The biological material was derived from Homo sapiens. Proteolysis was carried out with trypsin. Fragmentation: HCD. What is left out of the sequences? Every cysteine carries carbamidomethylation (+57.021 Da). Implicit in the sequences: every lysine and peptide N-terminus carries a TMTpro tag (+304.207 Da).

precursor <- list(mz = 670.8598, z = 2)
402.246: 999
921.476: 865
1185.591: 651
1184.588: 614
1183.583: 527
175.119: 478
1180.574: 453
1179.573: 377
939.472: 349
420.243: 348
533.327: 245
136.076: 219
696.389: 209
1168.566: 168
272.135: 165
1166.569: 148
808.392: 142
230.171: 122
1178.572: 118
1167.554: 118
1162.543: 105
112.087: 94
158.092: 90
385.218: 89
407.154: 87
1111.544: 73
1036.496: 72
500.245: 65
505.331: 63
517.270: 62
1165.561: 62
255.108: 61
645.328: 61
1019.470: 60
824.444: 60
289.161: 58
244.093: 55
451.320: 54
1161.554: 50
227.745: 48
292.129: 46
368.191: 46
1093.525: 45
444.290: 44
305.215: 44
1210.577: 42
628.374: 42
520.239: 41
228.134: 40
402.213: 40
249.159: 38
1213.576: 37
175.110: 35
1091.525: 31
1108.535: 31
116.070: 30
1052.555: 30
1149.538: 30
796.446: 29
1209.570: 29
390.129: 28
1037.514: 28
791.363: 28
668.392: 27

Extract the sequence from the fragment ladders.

A precursor at m/z 670.8598 with charge 2+ means a neutral mass of 1339.705 Da.

y series, C-terminal residue first, counted from water plus a proton (19.018):
y1 175.119: +156.101 = R
y2 289.161: +114.042 = N
y3 402.246: +113.085 = L/I
y4 517.270: +115.024 = D
y5 645.328: +128.058 = Q
y6 808.392: +163.064 = Y
y7 921.476: +113.084 = L/I
Going from the last y ion to the whole peptide (MH+): 419.24 = D with the terminal +304.21

b fragments, read from the N-terminus, starting with one proton (1.007):
b1 420.243: +419.236 = D with the terminal +304.21
b2 533.327: +113.084 = L/I
b3 696.389: +163.062 = Y
b4 824.444: +128.055 = Q
b5 939.472: +115.028 = D
b6 1052.555: +113.083 = L/I
From the last b ion to the whole peptide (MH+ - H2O): 270.15 = a gap, perhaps N + R

Match = DIYQDLNR, mass (calc.) = 1339.706 Da. Telling L from I takes more than these masses.

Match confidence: near certain
Fragment matches: {"y1": 175.119, "y2": 289.161, "y3": 402.246, "y4": 517.270, "y5": 645.328, "y6": 808.392, "y7": 921.476, "b1": 420.243, "b2": 533.327, "b3": 696.389, "b4": 824.444, "b5": 939.472, "b6": 1052.555, "y1-NH3": 158.092, "y2-NH3": 272.135, "y3-NH3": 385.218, "y4-NH3": 500.245, "y6-NH3": 791.363, "a2": 505.331, "a3": 668.392, "a4": 796.446, "internal LN": 228.134, "internal QD": 244.093, "internal YQ": 292.129, "internal YQD": 407.154, "internal IYQD": 520.239, "Imm-R-NH3": 112.087, "Imm-Y": 136.076, "tag ion": 305.215}